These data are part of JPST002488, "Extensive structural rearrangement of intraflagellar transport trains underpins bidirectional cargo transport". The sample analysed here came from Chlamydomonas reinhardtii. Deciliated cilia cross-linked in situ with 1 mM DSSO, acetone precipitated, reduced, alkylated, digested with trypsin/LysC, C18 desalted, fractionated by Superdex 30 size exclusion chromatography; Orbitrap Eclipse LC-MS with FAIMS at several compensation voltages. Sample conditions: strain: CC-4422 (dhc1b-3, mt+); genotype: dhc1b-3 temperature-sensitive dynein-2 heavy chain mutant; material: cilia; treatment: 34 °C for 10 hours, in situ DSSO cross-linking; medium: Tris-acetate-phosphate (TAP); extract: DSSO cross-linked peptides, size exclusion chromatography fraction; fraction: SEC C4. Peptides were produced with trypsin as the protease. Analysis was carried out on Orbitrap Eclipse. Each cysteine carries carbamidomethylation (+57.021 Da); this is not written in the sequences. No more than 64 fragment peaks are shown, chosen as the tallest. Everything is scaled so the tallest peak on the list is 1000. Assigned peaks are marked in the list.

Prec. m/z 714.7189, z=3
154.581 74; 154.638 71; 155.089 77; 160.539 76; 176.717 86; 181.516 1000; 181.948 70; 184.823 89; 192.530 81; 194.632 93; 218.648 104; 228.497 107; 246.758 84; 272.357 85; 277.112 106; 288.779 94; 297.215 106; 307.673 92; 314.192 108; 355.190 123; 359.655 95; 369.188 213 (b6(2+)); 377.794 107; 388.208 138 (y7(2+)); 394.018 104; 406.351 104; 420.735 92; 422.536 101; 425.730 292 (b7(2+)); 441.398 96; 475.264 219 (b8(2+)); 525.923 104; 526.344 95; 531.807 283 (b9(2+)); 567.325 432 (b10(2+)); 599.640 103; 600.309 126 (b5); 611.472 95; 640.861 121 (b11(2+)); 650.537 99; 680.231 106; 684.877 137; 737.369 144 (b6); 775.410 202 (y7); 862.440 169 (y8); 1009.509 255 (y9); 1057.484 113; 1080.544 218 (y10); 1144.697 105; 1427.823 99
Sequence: TRDNLHIVLAFSPIGDAFR 90%
Calculated monoisotopic mass: 2141.1382 Da
Precursor error: -1.5 ppm
Explained intensity: 39%
Source protein: AAA+ ATPase domain-containing protein (CHLRE_02g107050v5, A0A2K3E2P7)
Location: 2593-2611
Species: Chlamydomonas reinhardtii
Observed mass: 2141.135 Da
Order not fixed by the main ion series: T1-L5, P13-R19